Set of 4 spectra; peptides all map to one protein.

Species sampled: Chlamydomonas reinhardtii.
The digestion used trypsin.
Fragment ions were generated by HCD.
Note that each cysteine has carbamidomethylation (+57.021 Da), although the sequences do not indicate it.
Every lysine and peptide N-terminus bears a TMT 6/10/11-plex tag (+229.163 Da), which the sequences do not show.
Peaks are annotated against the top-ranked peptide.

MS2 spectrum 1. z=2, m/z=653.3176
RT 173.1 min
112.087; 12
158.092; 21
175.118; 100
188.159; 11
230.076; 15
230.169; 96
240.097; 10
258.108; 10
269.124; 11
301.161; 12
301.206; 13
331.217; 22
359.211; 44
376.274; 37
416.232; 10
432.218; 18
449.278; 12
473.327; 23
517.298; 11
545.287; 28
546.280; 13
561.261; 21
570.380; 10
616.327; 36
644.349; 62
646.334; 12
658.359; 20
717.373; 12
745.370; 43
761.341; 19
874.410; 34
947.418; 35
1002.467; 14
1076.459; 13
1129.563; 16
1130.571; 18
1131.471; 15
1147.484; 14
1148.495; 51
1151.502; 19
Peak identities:
- y1 +R, 175.12
- y3 +QE, 432.22
- y4 +E, 561.26
- y6 +AE, 761.34
- y7 +W, 947.42
- b1 +E, 359.21
- b2 +W, 545.29
- b3 +A, 616.33
- b4 +E, 745.37
- b5 +E, 874.41
- b6 +Q, 1002.47
- y1-NH3, 158.09
- a1, 331.22
- a2, 517.30
- a4, 717.37
- internal-EQ-H2O, 240.10
- internal-EQ, 258.11
- Imm-R-NH3, 112.09
- whole tag, 230.17
Rank 1: EWAEEQER
Estimated probability: 0.99

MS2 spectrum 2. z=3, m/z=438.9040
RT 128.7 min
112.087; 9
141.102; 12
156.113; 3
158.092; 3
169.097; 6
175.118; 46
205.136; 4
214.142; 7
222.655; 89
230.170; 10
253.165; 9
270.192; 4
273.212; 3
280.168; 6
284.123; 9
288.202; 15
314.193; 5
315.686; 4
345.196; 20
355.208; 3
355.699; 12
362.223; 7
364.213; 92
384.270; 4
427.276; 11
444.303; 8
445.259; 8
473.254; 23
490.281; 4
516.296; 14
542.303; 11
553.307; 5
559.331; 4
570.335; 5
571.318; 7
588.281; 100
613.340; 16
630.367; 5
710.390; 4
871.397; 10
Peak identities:
- y1 +R, 175.12
- y3 +LR, 444.30
- y3^2, 222.66
- y4 +D, 559.33
- y4^2, 280.17
- y5 +A, 630.37
- y5^2, 315.69
- y6^2 +P, 364.21
- b1 +D, 345.20
- b2 +Q, 473.25
- b3 +D, 588.28
- b6 +PAD, 871.40
- y1-NH3, 158.09
- y2-NH3, 314.19
- y3-NH3, 427.28
- y3-NH3^2, 214.14
- y4-NH3, 542.30
- y5-NH3, 613.34
- y6-NH3, 710.39
- y6-H2O^2, 355.21
- y6-NH3^2, 355.70
- a2, 445.26
- internal-PA-CO, 141.10
- internal-PA, 169.10
- internal-LR, 270.19
- internal-DPA, 284.12
- internal-PADLR, 553.31
- Imm-R-NH3, 112.09
- whole tag, 230.17
Rank 1: DQDPADLRR
Estimated probability: 0.99

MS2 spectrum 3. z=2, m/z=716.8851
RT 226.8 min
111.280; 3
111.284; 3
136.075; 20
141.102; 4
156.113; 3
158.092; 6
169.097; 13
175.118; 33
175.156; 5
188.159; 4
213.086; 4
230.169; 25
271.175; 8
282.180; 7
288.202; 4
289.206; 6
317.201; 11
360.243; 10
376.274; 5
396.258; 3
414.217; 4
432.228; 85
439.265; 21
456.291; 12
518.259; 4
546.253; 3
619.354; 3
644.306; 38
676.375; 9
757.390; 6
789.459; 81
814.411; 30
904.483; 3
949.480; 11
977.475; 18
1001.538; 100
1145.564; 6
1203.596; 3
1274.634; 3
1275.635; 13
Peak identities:
- y1 +R, 175.12
- y2 +I, 288.20
- y4 +PA, 456.29
- y5 +Y, 619.35
- y6 +G, 676.38
- y7 +I, 789.46
- y8 +D, 904.48
- y9 +P, 1001.54
- b1 +S, 317.20
- b2 +D, 432.23
- b4 +PD, 644.31
- b5 +I, 757.39
- b6 +G, 814.41
- b7 +Y, 977.48
- b9 +PA, 1145.56
- y1-NH3, 158.09
- y2-NH3, 271.18
- y4-NH3, 439.27
- b2-H2O, 414.22
- a1, 289.21
- a7, 949.48
- internal-PA-CO, 141.10
- internal-PA, 169.10
- internal-DP, 213.09
- internal-PAI, 282.18
- internal-PDIGY, 546.25
- Imm-Y, 136.08
- whole tag, 230.17
Rank 1: SDPDIGYPAIR
Estimated probability: 0.99

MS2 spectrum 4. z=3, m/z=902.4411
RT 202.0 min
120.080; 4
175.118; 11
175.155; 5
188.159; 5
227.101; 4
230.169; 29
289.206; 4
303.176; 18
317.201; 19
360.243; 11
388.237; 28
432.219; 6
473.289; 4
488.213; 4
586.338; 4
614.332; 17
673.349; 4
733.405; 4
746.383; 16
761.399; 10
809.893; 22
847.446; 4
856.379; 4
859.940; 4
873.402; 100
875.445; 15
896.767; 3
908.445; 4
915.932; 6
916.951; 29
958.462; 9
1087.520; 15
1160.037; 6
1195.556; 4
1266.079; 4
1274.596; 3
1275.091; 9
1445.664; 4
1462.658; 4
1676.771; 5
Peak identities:
- y1 +R, 175.12
- y2 +Q, 303.18
- y3 +E, 432.22
- y7, 873.40
- y9^2 +KD, 673.35
- y12^2 +GSE, 809.89
- y14^2 +PD, 915.93
- b1 +S, 317.20
- b2 +A, 388.24
- b4 +PE, 614.33
- b5 +F, 761.40
- b6 +N, 875.45
- b8 +PD, 1087.52
- b13^2, 916.95
- y7-NH3, 856.38
- b13-NH3^2, 908.45
- a1, 289.21
- a2, 360.24
- a4, 586.34
- a5, 733.41
- a6, 847.45
- precursor-NH3^3, 896.77
- internal-PE, 227.10
- internal-KD, 473.29
- internal-PEFN, 488.21
- Imm-F, 120.08
- whole tag, 230.17
Rank 1: SAPEFNPDGSEKDPQSEEQR
Estimated probability: 0.99

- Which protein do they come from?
  Flagellar associated protein (CHLRE_14g614850v5, A0A2K3CXH6).